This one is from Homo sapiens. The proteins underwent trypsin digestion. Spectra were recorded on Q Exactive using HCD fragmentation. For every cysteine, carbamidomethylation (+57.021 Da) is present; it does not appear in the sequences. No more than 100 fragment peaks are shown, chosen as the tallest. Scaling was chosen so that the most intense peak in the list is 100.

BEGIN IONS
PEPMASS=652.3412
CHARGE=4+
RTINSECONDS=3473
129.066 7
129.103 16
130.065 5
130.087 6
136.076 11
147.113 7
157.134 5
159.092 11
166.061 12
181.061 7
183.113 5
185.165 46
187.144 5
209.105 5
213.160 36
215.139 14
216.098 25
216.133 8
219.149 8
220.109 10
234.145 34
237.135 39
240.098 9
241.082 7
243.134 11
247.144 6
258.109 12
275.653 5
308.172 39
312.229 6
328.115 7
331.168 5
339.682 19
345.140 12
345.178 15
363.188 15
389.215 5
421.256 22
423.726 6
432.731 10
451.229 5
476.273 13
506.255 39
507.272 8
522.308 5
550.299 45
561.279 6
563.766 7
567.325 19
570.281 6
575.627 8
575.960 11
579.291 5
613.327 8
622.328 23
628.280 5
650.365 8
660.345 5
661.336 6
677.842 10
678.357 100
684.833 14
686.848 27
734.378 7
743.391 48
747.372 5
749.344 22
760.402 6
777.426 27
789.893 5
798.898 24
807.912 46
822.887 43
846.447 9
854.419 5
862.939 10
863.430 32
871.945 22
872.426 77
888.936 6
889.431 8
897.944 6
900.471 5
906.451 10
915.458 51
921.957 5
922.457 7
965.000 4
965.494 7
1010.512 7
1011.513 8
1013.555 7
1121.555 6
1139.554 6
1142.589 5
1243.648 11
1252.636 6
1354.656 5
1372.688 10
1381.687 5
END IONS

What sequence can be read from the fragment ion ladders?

The precursor sits at m/z 652.3412 with charge 4+, so the neutral mass is 2605.336 Da.

From the C-terminus, the y series, with water plus one proton (19.018) as its origin:
y1 147.113: +128.095 = K
y2 234.145: +87.032 = S
y3 363.188: +129.043 = E
y4 476.273: +113.085 = L/I
y5 613.327: +137.054 = H
y7 900.471: +287.144 = maybe M + R, or T + W; order not shown
y8 1013.555: +113.084 = L/I
y9 1142.589: +129.034 = a mass that would fit E
y10 1243.648: +101.059 = T
y11 1372.688: +129.040 = E
Gap between the last y ion and the whole peptide (MH+): 1233.65 = a gap that this step does not resolve

Beginning at a proton (1.007), read the b ions from the N-terminus:
b2 237.135: +236.128 = maybe H + V; order not shown
b3 308.172: +71.037 = A
b4 421.256: +113.084 = L/I
b5 550.299: +129.043 = E
b6 678.357: +128.058 = Q
b7 777.426: +99.069 = V
b 1121.555: +344.129 = a gap that this step does not resolve

Between the cleavages of b 1121.555 and y 1372.688, by the precursor mass: 113.11 = L/I

Reading, N- to C-terminus: {236.128}ALEQV{344.129}LET{129.034}L{287.144}HLESK (unresolved stretches are given as masses). L stands for leucine or isoleucine, which have the same mass.

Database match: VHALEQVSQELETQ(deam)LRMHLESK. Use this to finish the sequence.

236.128: VH, 236.127 by calculation
344.129: SQE, 344.133 by calculation
129.034: Q(deam), 129.043 by calculation
287.144: RM, 287.142 by calculation
The whole peptide comes to 2605.317 Da, against 2605.336 measured.

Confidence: 0.98
Matched peaks: 678.357 -> b6, 915.458 -> y15++, 743.391 -> y12++, 807.912 -> y13++, 550.299 -> b5, 308.172 -> b3, 237.135 -> b2, 234.145 -> y2, 863.430 -> y14-NH3++, 777.426 -> b7, 686.848 -> y11++, 216.098 -> int. SQ, 622.328 -> y10++, 421.256 -> b4, 871.945 -> y14++, 339.682 -> b6++, 129.103 -> y1-H2O, 363.188 -> y3, 345.178 -> y3-H2O, 215.139 -> int. LE-CO, 476.273 -> y4, 258.109 -> int. EQ, 345.140 -> int. SQE, 243.134 -> int. LE, 1243.648 -> y10, 677.842 -> y11-H2O++, 1372.688 -> y11, 432.731 -> b8++, 862.939 -> y14-H2O++, 906.451 -> y15-H2O++, 846.447 -> b8-H2O, 240.098 -> int. EQ-H2O, 216.133 -> y2-H2O, 613.327 -> y5, 650.365 -> a6, 147.113 -> y1, 1013.555 -> y8, 965.494 -> y16++ isotope, 661.336 -> b6-NH3, 1121.555 -> b10, 561.279 -> b10++, 130.087 -> y1-NH3, 760.402 -> b7-NH3, 423.726 -> b8-H2O++, 389.215 -> b7++, 275.653 -> b5++, 209.105 -> int. HA, 900.471 -> y7, 660.345 -> b6-H2O, 451.229 -> int. HALE, 331.168 -> b6-NH3++, 1142.589 -> y9, 965.000 -> y16++